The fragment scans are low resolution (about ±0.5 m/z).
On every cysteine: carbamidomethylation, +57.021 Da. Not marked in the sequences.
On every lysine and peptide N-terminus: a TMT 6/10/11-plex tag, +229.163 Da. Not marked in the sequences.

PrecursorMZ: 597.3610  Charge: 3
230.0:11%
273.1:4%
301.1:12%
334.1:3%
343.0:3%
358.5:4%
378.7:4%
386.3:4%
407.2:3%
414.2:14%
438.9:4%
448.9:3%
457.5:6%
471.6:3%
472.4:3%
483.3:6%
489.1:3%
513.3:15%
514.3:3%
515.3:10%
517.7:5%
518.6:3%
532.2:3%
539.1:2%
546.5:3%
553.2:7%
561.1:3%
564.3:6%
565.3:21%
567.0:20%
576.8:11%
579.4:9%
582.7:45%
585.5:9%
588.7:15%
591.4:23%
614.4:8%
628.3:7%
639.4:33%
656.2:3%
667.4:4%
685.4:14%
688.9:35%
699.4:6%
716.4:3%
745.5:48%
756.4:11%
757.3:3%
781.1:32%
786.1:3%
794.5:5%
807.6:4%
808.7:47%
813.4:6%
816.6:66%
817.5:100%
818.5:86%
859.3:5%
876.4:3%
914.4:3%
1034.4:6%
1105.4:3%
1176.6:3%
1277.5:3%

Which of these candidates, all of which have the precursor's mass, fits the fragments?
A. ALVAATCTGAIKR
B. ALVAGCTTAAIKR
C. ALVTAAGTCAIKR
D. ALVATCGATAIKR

C, peptide ALVTAAGTCAIKR.

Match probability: 99%
Fragment matches: 273.1 a1, 301.1 b1, 378.7 b6++, 386.3 a2, 407.2 b7++, 414.2 b2, 489.1 y6++, 513.3 b3, 515.3 y2-NH3, 517.7 y7++, 532.2 y2, 553.2 y8++, 564.3 b10-H2O++, 588.7 y9++, 591.4 prec-H2O+++, 614.4 b4, 628.3 y3-NH3, 639.4 y10++, 667.4 b5-H2O, 685.4 b5, 688.9 y11++, 699.4 y4-NH3, 716.4 y4, 745.5 y12++, 756.4 b6, 757.3 b6 iso1, 808.7 b12++, 813.4 b7, 876.4 y5, 914.4 b8, 1034.4 y7, 1176.6 y9